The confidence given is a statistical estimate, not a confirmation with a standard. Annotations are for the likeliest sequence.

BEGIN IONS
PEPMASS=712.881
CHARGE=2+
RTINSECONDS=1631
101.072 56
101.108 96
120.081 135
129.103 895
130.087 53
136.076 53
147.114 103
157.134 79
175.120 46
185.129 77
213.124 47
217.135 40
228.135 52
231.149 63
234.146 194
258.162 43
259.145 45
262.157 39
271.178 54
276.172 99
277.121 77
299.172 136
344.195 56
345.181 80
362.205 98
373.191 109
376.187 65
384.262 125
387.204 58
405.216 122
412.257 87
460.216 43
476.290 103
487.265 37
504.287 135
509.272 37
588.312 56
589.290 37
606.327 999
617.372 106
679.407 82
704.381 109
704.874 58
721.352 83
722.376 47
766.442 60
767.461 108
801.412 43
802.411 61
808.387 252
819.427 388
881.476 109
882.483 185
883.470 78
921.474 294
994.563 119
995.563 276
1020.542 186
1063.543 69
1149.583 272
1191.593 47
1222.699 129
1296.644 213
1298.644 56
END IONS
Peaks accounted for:
  147.114 y1 +K
  234.146 y2 +S
  362.205 y3 +Q
  509.272 y4 +F
  606.327 y5 +P
  721.352 y6 +D
  808.387 y7 +S
  921.474 y8 +L
  1020.542 y9 +V
  1149.583 y10 +E
  1296.644 y11 +F
  276.172 b2 +KF
  405.216 b3 +E
  504.287 b4 +V
  617.372 b5 +L
  819.427 b7 +SD
  1063.543 b9 +PF
  1191.593 b10 +Q
  129.103 y1-H2O
  130.087 y1-NH3
  344.195 y3-H2O
  345.181 y3-NH3
  588.312 y5-H2O
  589.290 y5-NH3
  258.162 b2-H2O
  259.145 b2-NH3
  387.204 b3-H2O
  487.265 b4-NH3
  801.412 b7-H2O
  802.411 b7-NH3
  101.108 a1
  476.290 a4
  277.121 int(FE)
  373.191 int(PFQ)
  376.187 int(FEV)
  101.072 immonium Q
  120.081 immonium F
Top hit: KFEVLSDPFQSK
Certainty: 0.99
Other possibilities: nothing close
Modifications: none; Elemental formula: C66H101N15O20; Bond coverage: 11 of 11; Species: Acididesulfobacillus acetoxydans; Precursor neutral mass: 1423.747 Da; Stretches of unproven order: none

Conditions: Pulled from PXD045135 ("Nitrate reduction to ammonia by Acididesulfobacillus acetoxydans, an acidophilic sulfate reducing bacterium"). The specimen is from Acididesulfobacillus acetoxydans. Sample details: strain: DSM 29876; material: cells; medium: anoxic basal medium with glycerol and yeast extract; time: mid-exponential phase; treatment: sulfate as electron acceptor (20 mM sulfate). Enzyme: trypsin. Acquisition: HCD on Orbitrap Exploris 480.